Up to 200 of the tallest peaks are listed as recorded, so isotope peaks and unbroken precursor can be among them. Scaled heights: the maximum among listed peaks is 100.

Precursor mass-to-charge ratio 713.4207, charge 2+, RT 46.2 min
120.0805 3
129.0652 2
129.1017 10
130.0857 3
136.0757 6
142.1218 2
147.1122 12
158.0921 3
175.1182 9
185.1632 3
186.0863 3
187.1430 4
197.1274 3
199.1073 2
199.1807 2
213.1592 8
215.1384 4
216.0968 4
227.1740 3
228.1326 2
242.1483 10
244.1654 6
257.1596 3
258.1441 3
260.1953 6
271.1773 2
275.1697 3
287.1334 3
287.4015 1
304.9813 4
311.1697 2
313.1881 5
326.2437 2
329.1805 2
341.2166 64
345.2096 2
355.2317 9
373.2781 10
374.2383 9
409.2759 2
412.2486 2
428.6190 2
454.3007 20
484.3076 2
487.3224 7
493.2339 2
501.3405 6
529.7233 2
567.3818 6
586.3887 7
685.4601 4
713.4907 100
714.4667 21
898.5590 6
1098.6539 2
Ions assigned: 147.11 (y1 +K) | 275.17 (y2 +Q) | 374.24 (y3 +V) | 487.32 (y4 +I) | 586.39 (y5 +V) | 685.46 (y6 +V) | 215.14 (b2 +IT) | 329.18 (b3 +N) | 129.10 (y1-18) | 130.09 (y1-17) | 257.16 (y2-18) | 258.14 (y2-17) | 197.13 (b2-18) | 311.17 (b3-18) | 187.14 (a2) | 287.13 (TNA internal) | 313.19 (NVV internal) | 341.22 (IVQ internal)
Proposed sequence: ITNAQNVVVIVQK (prob. 99%)
PTMs: none
Precursor error: -5.8 ppm
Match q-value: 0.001
From protein: AP-4 complex subunit epsilon-1 (Ap4e1, Q80V94)
Residues: 399-411
Order not shown by the fragments: I1-T2, A4-V7

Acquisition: Organism of origin: Mus musculus. Digestion protease: trypsin. These are HCD spectra acquired on Q Exactive HF.